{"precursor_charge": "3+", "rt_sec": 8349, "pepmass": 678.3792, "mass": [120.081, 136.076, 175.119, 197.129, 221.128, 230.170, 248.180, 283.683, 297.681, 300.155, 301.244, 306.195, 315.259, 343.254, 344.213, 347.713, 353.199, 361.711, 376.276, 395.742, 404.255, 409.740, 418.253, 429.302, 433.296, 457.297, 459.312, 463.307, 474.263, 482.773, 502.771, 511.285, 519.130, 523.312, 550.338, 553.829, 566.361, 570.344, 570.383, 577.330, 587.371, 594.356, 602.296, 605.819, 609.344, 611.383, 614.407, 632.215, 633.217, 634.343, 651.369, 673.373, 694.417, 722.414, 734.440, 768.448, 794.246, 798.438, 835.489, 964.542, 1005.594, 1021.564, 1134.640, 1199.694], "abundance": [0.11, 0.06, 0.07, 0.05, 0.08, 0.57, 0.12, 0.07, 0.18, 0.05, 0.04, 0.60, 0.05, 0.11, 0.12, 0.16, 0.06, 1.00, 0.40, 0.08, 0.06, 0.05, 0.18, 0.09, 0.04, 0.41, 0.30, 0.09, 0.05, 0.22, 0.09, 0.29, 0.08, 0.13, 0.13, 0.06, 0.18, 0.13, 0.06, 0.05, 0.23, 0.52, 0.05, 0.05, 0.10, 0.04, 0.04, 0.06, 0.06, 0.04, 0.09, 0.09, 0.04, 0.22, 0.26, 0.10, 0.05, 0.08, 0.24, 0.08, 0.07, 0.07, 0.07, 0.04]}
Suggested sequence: [TMT6plex]-LNHQLEGLTFQM[Oxidation]K[TMT6plex] (confident)
Molecular formula: C85[13C]8H151N21[15N]2O25S
Calculated monoisotopic mass: 2032.1181 Da
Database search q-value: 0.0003
From protein: Apolipoprotein A-IV (APOA4, P06727)
Position in protein: 234-246
Protein's organism: Homo sapiens
Neutral mass: 2032.116 Da
Fragment ions:
361.711 b4++
230.170 tag ion
594.356 b3+
457.297 b2+
376.276 y1+
459.312 y2-CH4SO+
511.285 b7++
734.440 y4-CH4SO+
835.489 y5-CH4SO+
587.371 y3-CH4SO+
482.773 b6++
722.414 b4+
566.361 a3+
418.253 b5++
297.681 b3++
523.312 y2+
343.254 b1+
120.081 imm. F
609.344 b9-H2O++
651.369 y3+
502.771 b7-NH3++
429.302 a2+
964.542 b6+
798.438 y4+
1021.564 b7+
1134.640 b8+
1005.594 y7-CH4SO+
353.199 b4-NH3++
300.155 LEG internal
315.259 a1+
409.740 b5-NH3++
474.263 b6-NH3++
577.330 b3-NH3+
694.417 a4+
634.343 y3-NH3+

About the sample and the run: Species: Homo sapiens. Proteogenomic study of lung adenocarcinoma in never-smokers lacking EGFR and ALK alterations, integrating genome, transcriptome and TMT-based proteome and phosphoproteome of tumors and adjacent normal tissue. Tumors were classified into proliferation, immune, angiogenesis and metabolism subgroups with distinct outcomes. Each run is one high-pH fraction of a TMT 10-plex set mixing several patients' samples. Sample conditions: material: lung tissue; clinical group: never-smoker lung adenocarcinoma without EGFR or ALK alteration; extract: tryptic peptides, high-pH reversed-phase fraction, global proteome; fraction: 11. Peptides were generated by digestion with trypsin. The fragmentation method was HCD, and the measurements were made on Q Exactive.